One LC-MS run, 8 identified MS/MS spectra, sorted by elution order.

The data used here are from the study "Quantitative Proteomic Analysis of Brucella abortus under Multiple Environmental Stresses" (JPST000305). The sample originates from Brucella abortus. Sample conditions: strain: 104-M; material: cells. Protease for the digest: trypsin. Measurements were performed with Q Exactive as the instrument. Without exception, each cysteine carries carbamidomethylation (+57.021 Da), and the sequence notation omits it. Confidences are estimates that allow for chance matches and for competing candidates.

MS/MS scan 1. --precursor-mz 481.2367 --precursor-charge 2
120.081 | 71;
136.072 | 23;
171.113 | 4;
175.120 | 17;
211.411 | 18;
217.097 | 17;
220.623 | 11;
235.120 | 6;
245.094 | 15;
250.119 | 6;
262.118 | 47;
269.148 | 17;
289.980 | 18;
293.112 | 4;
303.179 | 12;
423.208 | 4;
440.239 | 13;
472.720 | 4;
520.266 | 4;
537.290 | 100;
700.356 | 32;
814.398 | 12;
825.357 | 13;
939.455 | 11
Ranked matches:
1) FNYPHQR	0.99
Calculated mass: 960.4566 Da
Bonds covered: 6 of 6
Marked peaks: 120.081 is Imm-F | 175.120 is y1+ | 235.120 is int. PH | 245.094 is b2-NH3+ | 262.118 is b2+ | 269.148 is y4++ | 303.179 is y2+ | 423.208 is y3-NH3+ | 440.239 is y3+ | 472.720 is p-NH3++ | 520.266 is y4-NH3+ | 537.290 is y4+ | 700.356 is y5+ | 814.398 is y6+

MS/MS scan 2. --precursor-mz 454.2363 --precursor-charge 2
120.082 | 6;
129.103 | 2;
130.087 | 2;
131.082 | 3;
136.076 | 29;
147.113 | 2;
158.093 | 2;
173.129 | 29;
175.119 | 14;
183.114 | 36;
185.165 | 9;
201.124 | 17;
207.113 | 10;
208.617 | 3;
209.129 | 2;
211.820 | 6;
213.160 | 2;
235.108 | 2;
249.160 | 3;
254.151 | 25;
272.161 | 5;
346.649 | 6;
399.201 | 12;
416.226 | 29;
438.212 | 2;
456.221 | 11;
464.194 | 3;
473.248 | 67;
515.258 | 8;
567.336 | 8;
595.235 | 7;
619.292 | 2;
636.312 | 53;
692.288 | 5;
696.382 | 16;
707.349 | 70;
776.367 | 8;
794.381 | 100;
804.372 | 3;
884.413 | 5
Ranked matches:
1) ISAYGPGSR	0.99
Calculated mass: 906.4559 Da
Bonds covered: 6 of 8
Marked peaks: 136.076 is Imm-Y | 158.093 is y1-NH3+ | 173.129 is a2+ | 175.119 is y1+ | 183.114 is b2-H2O+ | 201.124 is b2+ | 207.113 is int. AY-CO | 208.617 is y4++ | 235.108 is int. AY | 254.151 is b3-H2O+ | 272.161 is b3+ | 399.201 is y4-NH3+ | 416.226 is y4+ | 456.221 is y5-NH3+ | 473.248 is y5+ | 636.312 is y6+ | 707.349 is y7+ | 776.367 is y8-H2O+ | 794.381 is y8+

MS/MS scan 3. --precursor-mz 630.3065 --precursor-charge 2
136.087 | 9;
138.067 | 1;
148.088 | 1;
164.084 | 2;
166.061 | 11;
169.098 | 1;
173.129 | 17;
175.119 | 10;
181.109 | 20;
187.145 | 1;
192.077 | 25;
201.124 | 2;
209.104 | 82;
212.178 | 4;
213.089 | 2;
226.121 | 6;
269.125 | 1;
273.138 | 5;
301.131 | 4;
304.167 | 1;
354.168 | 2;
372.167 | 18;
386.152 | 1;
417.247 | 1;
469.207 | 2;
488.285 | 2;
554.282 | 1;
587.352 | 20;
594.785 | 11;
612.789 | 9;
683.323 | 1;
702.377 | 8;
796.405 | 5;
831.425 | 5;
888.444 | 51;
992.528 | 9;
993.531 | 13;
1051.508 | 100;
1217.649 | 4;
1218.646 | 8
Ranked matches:
1) AHYGEDVALER	0.99
Calculated mass: 1258.5942 Da
Bonds covered: 9 of 10
Marked peaks: 175.119 is y1+ | 181.109 is a2+ | 209.104 is b2+ | 273.138 is int. HY-CO | 301.131 is int. HY | 372.167 is b3+ | 417.247 is y3+ | 488.285 is y4+ | 587.352 is y5+ | 594.785 is y10++ | 702.377 is y6+ | 831.425 is y7+ | 888.444 is y8+ | 1051.508 is y9+
Further peaks fit a co-eluting peptide: TVDPAGQPQPVIENQHR/3 at m/z 629.32, with 201.124 is b2+ | 554.282 is y4+ | 683.323 is y5+ | 796.405 is y6+ | 992.528 is y8+ | 1217.649 is y10+

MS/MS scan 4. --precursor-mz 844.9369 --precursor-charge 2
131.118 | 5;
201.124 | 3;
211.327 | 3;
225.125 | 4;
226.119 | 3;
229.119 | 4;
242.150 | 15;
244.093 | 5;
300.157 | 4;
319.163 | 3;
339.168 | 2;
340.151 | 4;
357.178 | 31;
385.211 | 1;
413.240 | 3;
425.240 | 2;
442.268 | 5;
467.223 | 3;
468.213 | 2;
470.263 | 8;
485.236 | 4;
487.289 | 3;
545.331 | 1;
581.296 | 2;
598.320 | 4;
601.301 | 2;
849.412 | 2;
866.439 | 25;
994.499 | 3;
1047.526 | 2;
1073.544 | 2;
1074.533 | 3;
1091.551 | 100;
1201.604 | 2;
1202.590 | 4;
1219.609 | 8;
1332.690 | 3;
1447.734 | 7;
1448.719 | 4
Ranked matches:
1) LQDLQPQPGTTSFTR	0.90
Calculated mass: 1687.8529 Da
Bonds covered: 6 of 14
Marked peaks: 201.124 is int. DL-CO | 225.125 is b2-NH3+ | 226.119 is int. QP | 229.119 is int. DL | 242.150 is b2+ | 244.093 is int. QD | 339.168 is b3-H2O+ | 340.151 is b3-NH3+ | 357.178 is b3+ | 442.268 is a4+ | 470.263 is b4+ | 485.236 is int. QDLQ | 581.296 is b5-NH3+ | 598.320 is b5+ | 601.301 is y11-H2O++ | 849.412 is y8-NH3+ | 866.439 is y8+ | 994.499 is y9+ | 1073.544 is y10-H2O+ | 1074.533 is y10-NH3+ | 1091.551 is y10+ | 1201.604 is y11-H2O+ | 1202.590 is y11-NH3+ | 1219.609 is y11+ | 1332.690 is y12+ | 1447.734 is y13+

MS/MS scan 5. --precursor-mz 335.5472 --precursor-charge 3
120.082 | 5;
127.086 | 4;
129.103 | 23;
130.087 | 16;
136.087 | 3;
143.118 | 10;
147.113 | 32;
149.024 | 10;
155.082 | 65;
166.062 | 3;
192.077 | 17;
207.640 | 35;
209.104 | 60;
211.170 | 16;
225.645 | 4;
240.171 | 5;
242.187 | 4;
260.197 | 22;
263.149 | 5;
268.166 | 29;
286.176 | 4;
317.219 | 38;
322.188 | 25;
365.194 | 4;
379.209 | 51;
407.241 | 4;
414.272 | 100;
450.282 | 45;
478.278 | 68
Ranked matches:
1) AHLGVIPGLK	0.99
Calculated mass: 1003.6179 Da
Bonds covered: 8 of 9
Marked peaks: 127.086 is int. PG-CO | 129.103 is y1-H2O+ | 130.087 is y1-NH3+ | 147.113 is y1+ | 155.082 is int. PG | 207.640 is y4++ | 209.104 is b2+ | 242.187 is y2-H2O+ | 260.197 is y2+ | 268.166 is int. IPG | 317.219 is y3+ | 322.188 is b3+ | 379.209 is b4+ | 407.241 is int. HLGV | 414.272 is y4+ | 450.282 is a5+ | 478.278 is b5+

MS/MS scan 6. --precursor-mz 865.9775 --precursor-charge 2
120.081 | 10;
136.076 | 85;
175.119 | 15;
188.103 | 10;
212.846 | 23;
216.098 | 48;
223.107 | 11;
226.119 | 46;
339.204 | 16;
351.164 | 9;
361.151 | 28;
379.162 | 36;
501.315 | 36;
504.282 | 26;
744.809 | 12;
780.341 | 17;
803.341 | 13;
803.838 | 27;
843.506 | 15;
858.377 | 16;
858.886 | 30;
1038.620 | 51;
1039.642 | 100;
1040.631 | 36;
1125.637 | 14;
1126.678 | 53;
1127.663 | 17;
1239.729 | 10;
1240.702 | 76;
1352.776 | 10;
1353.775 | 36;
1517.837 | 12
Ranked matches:
1) NTYLNSPVLLDNVLR	0.90
Calculated mass: 1729.9363 Da
Bonds covered: 4 of 14
Marked peaks: 136.076 is Imm-Y | 175.119 is y1+ | 188.103 is a2+ | 216.098 is b2+ | 351.164 is a3+ | 361.151 is b3-H2O+ | 379.162 is b3+ | 501.315 is y4+

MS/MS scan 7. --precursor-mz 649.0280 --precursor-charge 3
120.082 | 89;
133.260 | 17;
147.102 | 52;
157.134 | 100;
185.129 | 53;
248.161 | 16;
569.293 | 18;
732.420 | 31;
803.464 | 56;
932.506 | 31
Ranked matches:
1) AIFPTIEQIEAAQATITK	0.90
Calculated mass: 1944.0568 Da
Bonds covered: 5 of 17
Marked peaks: 120.082 is Imm-F | 157.134 is a2+ | 185.129 is b2+ | 248.161 is y2+ | 569.293 is int. PTIEQ | 732.420 is y7+ | 803.464 is y8+ | 932.506 is y9+

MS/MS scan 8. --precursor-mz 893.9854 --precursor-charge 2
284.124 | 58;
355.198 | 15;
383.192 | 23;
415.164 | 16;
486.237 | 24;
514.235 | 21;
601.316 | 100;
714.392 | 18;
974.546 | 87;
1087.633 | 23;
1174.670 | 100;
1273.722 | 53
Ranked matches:
1) MPADVVSIFILPPTMR	0.90
Calculated mass: 1785.9521 Da
Bonds covered: 7 of 15
Marked peaks: 284.124 is int. PAD | 383.192 is int. PADV | 415.164 is b4+ | 486.237 is a5+ | 514.235 is b5+ | 601.316 is y5+ | 714.392 is y6+ | 974.546 is y8+ | 1087.633 is y9+ | 1174.670 is y10+ | 1273.722 is y11+